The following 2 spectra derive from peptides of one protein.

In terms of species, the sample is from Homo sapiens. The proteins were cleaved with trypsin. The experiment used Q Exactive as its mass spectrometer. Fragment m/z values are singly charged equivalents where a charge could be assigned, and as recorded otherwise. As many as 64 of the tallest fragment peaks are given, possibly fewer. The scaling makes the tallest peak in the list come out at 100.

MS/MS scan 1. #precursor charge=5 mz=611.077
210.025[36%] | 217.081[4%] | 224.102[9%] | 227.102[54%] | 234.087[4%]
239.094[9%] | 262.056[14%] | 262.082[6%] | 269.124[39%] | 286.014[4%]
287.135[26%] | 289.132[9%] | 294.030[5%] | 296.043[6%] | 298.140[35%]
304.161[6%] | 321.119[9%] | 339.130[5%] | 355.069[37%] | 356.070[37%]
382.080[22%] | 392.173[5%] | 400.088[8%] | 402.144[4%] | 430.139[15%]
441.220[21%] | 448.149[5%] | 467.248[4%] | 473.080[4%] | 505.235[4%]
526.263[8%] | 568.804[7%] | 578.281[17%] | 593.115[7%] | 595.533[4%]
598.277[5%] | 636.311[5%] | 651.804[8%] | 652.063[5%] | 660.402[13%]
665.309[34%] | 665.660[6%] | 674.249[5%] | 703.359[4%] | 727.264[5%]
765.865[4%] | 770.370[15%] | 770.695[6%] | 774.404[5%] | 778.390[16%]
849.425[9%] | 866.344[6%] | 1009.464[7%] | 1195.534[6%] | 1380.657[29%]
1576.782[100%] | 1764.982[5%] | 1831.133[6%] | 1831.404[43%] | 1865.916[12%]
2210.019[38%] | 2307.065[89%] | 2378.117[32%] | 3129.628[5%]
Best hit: EGTC[Carbamidomethyl]PEAPTDEC[Carbamidomethyl]KPVK[Carbamidomethyl]WC[Carbamidomethyl]ALSHHER (confidence 0.90)
Matched peaks: y12 = 1576.782, y18 = 2307.065, int(PE) = 227.102, y17 = 2210.019, int(PEA) = 298.140, y5 = 665.309, y19 = 2378.117, y10 = 1380.657, y2-NH3 = 287.135, y3 = 441.220, y4 = 578.281, y6 = 778.390, b4-H2O = 430.139, y7 = 849.425, int(C[Carbamidomethyl]K) = 289.132, y12^3+ = 526.263, y8 = 1009.464, y2 = 304.161, y9 = 1195.534, y9^2+ = 598.277, b4 = 448.149, b6 = 674.249, b7-H2O = 727.264, int(TD) = 217.081, y8^2+ = 505.235

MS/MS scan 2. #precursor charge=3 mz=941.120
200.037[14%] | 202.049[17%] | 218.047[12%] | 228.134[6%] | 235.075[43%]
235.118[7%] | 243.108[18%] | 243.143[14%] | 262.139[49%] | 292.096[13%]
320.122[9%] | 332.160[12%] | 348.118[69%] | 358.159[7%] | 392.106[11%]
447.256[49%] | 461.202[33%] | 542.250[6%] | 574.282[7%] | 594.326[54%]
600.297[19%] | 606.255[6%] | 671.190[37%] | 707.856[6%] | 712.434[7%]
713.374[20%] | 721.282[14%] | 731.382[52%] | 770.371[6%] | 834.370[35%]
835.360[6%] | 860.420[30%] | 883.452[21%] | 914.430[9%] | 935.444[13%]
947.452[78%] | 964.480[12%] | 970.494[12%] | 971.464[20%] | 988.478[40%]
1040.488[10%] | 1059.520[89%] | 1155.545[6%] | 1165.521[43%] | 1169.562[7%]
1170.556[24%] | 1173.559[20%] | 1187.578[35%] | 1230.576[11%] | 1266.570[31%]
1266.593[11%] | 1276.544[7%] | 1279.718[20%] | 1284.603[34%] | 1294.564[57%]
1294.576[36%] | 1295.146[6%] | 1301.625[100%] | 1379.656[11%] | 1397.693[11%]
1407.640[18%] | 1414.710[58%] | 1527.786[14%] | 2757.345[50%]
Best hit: SM[Oxidation]GGKEDLIW[Dioxidation]ELLNQAQEHFGKDK (confidence 0.90)
Matched peaks: y11 = 1301.625, y9 = 1059.520, b9 = 947.452, int(W[Dioxidation]E) = 348.118, y12 = 1414.710, b11 = 1294.564, y5 = 594.326, y6 = 731.382, y4 = 447.256, y2 = 262.139, b10 = 1165.521, b2 = 235.075, y8 = 988.478, y10 = 1187.578, b8 = 834.370, y11-NH3 = 1284.603, int(IW[Dioxidation]E) = 461.202, a11 = 1266.570, y7 = 860.420, y10-NH3 = 1170.556, b9-CH4SO = 883.452, y8-NH3 = 971.464, y6-H2O = 713.374, b12 = 1407.640, int(NQ) = 243.108, int(GGK) = 243.143, b7 = 721.282, y13 = 1527.786, precursor-NH3^3+ = 935.444, b3 = 292.096, int(IW[Dioxidation]) = 332.160, a12 = 1379.656, y12-NH3 = 1397.693, int(W[Dioxidation]E-CO) = 320.122, y10-H2O = 1169.562, b11-H2O = 1276.544, int(EDL) = 358.159, b8-CH4SO = 770.371, int(LN) = 228.134, b6 = 606.255, y12^2+ = 707.856

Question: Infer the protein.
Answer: Serotransferrin (TF, P02787).

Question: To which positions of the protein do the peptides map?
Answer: SMGGKEDLIWELLNQAQEHFGKDK (274-297), EGTCPEAPTDECKPVKWCALSHHER (347-371).

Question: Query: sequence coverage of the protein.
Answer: 49 of 698 residues (7%).